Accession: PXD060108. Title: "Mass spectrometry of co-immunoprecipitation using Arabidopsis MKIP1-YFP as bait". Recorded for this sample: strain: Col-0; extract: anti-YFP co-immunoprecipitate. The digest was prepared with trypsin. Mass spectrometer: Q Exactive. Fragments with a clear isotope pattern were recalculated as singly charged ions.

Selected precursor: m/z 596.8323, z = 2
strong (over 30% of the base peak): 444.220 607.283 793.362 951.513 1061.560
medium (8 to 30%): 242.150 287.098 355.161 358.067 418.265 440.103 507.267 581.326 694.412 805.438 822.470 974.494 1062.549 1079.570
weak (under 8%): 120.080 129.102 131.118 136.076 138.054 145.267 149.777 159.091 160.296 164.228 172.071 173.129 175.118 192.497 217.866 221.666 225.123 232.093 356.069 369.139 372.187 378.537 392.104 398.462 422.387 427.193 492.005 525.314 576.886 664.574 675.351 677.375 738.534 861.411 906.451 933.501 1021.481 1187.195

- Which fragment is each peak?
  {"y4": 418.265, "y5": 581.326, "y6": 694.412, "y7": 822.470, "y8": 951.513, "y9": 1079.570, "b2": 242.150, "y1-18": 129.102, "y7-17": 805.438, "y8-18": 933.501, "y9-18": 1061.560, "y9-17": 1062.549, "b2-17": 225.123, "imm. Y": 136.076}

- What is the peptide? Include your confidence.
  IQEQLYSLAK
Confidence: 0.99